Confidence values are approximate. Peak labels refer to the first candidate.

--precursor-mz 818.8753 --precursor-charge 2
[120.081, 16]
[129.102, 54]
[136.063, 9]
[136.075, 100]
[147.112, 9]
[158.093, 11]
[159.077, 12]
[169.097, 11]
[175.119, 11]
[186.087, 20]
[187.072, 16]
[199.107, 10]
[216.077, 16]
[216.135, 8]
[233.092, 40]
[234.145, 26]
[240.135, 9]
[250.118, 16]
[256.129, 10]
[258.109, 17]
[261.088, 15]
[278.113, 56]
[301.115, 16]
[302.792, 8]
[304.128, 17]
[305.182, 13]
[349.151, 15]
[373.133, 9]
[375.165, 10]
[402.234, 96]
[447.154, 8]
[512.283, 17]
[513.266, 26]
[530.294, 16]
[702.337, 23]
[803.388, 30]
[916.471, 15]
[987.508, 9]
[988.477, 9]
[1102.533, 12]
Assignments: 147.112 (y1 +K) | 234.145 (y2 +S) | 305.182 (y3 +A) | 402.234 (y4 +P) | 530.294 (y5 +Q) | 702.337 (y7 +GD) | 803.388 (y8 +T) | 916.471 (y9 +L) | 987.508 (y10 +A) | 1102.533 (y11 +D) | 278.113 (b2 +YN) | 349.151 (b3 +A) | 129.102 (y1-18) | 216.135 (y2-18) | 512.283 (y5-18) | 513.266 (y5-17) | 261.088 (b2-17) | 447.154 (b4-17) | 250.118 (a2) | 158.093 (int(NA-28)) | 159.077 (int(TG)) | 169.097 (int(PA)) | 186.087 (int(NA)) | 187.072 (int(AD)) | 256.129 (int(PAS)) | 258.109 (int(ADA)) | 301.115 (int(NAD)) | 373.133 (int(ADAD)) | 136.075 (immonium Y)
Candidate peptides:
1. YNADADALTGDQPASK [0.99]
Molecular formula: C68H105N19O28
Precursor error: -1.0 ppm
Share of listed intensity explained: 82%
Bonds covered: 12 of 15
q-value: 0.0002
Precursor neutral mass: 1635.736 Da
Stretches of unproven order: Y1-N2, D4-A5, G10-D11

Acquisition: The sample: material: conidial surface peptides (trypsin shaving); medium: potato dextrose agar. Proteins were cut into peptides with trypsin. Measurements were performed with Q Exactive HF as the instrument.